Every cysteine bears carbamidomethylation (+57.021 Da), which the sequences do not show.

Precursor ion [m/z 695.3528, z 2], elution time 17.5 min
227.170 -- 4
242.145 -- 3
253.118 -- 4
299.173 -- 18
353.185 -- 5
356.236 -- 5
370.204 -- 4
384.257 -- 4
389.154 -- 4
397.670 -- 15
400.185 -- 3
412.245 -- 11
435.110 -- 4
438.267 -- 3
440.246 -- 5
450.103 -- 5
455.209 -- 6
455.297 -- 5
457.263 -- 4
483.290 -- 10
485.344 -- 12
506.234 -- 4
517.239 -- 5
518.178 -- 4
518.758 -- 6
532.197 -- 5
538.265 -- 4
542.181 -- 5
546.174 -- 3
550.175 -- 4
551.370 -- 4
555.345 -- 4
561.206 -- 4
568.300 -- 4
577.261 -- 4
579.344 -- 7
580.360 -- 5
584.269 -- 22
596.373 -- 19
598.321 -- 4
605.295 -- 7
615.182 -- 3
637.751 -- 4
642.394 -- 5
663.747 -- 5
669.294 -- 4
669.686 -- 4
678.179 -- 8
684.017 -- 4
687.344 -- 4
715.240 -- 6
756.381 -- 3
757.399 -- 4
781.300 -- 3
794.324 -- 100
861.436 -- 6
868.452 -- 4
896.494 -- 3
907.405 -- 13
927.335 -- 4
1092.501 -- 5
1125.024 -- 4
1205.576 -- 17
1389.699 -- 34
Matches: {"AILGQLPCMSGSR": "highly likely"}
Chemical formula: C57H100N18O18S2
Theoretical neutral mass: 1388.6904 Da
Precursor mass error: +0.4 ppm
Backbone bonds with an ion: 4 of 12
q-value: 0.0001
Protein: Bile pigment transporter 1 (BPT1, P14772)
Location: 684-696
Observed mass: 1388.691 Da
Annotation: {"y_7-NH3++": 389.154, "y_7++": 397.670, "a_5": 455.297, "b_5": 483.290, "b_6-NH3": 579.344, "b_6": 596.373, "y_7": 794.324, "y_8": 907.405, "y_10": 1092.501, "y_11": 1205.576, "parent": 1389.699}

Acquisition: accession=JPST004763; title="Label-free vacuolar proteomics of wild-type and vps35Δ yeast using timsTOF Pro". Source species: Saccharomyces cerevisiae. Sample details: strain: BY4741; material: isolated vacuoles; genotype: vps35 deletion; time: stationary phase. Protease used: trypsin. The instrument used was timsTOF Pro.